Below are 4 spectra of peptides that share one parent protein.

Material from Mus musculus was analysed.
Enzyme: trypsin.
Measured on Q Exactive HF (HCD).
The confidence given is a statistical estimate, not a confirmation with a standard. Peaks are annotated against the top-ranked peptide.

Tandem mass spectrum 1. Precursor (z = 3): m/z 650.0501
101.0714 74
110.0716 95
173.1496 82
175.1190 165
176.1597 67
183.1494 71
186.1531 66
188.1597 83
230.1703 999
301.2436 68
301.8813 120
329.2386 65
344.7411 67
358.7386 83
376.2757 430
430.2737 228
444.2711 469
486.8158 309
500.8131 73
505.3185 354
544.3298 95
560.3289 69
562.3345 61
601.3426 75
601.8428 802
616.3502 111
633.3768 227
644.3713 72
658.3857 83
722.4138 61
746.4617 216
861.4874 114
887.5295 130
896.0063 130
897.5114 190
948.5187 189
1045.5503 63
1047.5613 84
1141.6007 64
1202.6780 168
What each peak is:
376.2757	y1
505.3185	y2
633.3768	y3
746.4617	y4
861.4874	y5
948.5187	y6
358.7386	b2++
887.5295	b4
444.2711	b4++
500.8131	b5++
544.3298	b6++
1202.6780	b7
601.8428	b7++
658.3857	b8++
722.4138	b9++
616.3502	y3-NH3
644.3713	precursor-NH3+++
101.0714	immonium Q
230.1703	intact tag
First choice: [TMT6plex]-K[TMT6plex]EGNISDLQEK[TMT6plex], probability 99%

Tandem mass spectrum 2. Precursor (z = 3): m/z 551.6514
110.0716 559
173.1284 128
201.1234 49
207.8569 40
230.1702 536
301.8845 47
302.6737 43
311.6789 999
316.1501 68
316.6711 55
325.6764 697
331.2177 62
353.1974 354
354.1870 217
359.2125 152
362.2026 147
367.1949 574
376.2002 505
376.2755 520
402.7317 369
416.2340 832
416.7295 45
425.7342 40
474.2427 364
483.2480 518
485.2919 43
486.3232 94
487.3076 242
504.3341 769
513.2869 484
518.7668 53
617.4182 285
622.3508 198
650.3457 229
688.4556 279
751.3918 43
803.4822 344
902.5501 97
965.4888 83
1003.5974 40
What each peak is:
376.2755	y1
504.3341	y2
617.4182	y3
688.4556	y4
803.4822	y5
902.5501	y6
1003.5974	y7
359.2125	b1
416.2340	b2
513.2869	b3
650.3457	b4
325.6764	b4++
751.3918	b5
376.2002	b5++
425.7342	b6++
965.4888	b7
483.2480	b7++
518.7668	b8++
486.3232	y2-H2O
487.3076	y2-NH3
316.6711	b4-H2O++
367.1949	b5-H2O++
416.7295	b6-H2O++
474.2427	b7-H2O++
331.2177	a1
485.2919	a3
622.3508	a4
173.1284	int. TV-CO
201.1234	int. TV
316.1501	int. TVD
110.0716	immonium H
230.1702	intact tag
First choice: [TMT6plex]-EGPHTVDAIQK[TMT6plex], probability 99%

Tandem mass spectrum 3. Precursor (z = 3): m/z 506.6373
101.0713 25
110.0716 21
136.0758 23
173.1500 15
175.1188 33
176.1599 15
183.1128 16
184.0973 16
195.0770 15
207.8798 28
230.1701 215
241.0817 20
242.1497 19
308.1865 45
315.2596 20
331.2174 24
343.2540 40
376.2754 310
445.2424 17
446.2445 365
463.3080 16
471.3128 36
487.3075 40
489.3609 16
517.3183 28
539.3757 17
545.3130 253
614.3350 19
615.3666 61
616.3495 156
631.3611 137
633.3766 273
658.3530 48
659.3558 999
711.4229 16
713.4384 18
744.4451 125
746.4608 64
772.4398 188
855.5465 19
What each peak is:
376.2754	y1
633.3766	y3
746.4608	y4
331.2174	b1
446.2445	b2
545.3130	b3
659.3558	b4
772.4398	b5
487.3075	y2-H2O
615.3666	y3-H2O
616.3495	y3-NH3
308.1865	y3-H2O++
517.3183	a3
631.3611	a4
744.4451	a5
242.1497	int. LQ
101.0713	immonium Q
230.1701	intact tag
First choice: [TMT6plex]-TDVNILQEK[TMT6plex], probability 99%

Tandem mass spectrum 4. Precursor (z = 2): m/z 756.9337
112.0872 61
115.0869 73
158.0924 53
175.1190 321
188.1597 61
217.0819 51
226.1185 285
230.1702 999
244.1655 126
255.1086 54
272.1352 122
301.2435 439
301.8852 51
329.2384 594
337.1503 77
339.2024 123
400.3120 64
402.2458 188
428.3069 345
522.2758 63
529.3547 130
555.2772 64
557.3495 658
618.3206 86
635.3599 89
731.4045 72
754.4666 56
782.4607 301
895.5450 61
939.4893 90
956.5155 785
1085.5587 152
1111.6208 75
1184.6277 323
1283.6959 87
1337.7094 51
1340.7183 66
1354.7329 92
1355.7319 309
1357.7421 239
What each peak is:
175.1190	y1
402.2458	y3
618.3206	y5
731.4045	y6
956.5155	y8
1085.5587	y9
1184.6277	y10
329.2384	b1
428.3069	b2
557.3495	b3
782.4607	b5
895.5450	b6
1111.6208	b8
158.0924	y1-NH3
272.1352	y2-NH3
939.4893	y8-NH3
301.2435	a1
400.3120	a2
529.3547	a3
754.4666	a5
217.0819	int. SE
226.1185	int. PQ
339.2024	int. PQI
555.2772	int. PQISE
112.0872	immonium R-NH3
230.1702	intact tag
First choice: [TMT6plex]-VVEPQISELNR, probability 99%

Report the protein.
Dystrophin (Dmd, P11531).